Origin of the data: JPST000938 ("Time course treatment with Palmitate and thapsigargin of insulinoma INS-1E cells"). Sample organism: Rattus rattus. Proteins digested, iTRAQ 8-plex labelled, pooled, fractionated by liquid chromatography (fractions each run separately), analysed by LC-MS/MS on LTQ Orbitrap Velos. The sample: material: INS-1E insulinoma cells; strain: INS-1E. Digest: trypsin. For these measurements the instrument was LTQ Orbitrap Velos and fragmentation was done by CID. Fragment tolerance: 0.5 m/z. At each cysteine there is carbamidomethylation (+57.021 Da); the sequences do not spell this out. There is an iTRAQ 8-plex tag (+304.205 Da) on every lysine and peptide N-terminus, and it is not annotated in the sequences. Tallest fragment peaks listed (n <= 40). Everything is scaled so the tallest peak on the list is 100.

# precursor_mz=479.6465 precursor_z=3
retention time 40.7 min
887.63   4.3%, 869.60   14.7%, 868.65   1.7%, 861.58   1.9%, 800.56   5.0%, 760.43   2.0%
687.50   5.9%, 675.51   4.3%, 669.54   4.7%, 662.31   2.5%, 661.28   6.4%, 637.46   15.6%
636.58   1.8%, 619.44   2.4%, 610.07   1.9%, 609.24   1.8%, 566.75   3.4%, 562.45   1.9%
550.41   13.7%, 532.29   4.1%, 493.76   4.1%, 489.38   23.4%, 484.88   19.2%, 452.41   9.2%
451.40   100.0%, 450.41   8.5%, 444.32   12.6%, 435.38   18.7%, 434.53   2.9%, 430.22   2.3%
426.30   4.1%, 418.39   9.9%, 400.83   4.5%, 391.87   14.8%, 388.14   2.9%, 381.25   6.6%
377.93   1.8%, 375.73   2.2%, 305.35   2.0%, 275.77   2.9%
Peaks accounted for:
  451.40 y1 +K
  550.41 y2 +V
  275.77 y2++
  637.46 y3 +S
  375.73 y4++ +L
  426.30 y5++ +T
  418.39 b1 +L
  489.38 b2 +A
  687.50 b4 +PT
  800.56 b5 +L
  400.83 b5++
  887.63 b6 +S
  444.32 b6++
  619.44 y3-H2O
  669.54 b4-H2O
  391.87 b5-H2O++
  869.60 b6-H2O
  435.38 b6-H2O++
  484.88 b7-H2O++
  452.41 y1 isotope
Possible peptides:
* LAPTLSVK - 99%
PTMs: only the fixed ones
Molecular formula: C52[13C]14H117N15[15N]2O17
Error: -3.3 ppm
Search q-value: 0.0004
Precursor neutral mass: 1435.918 Da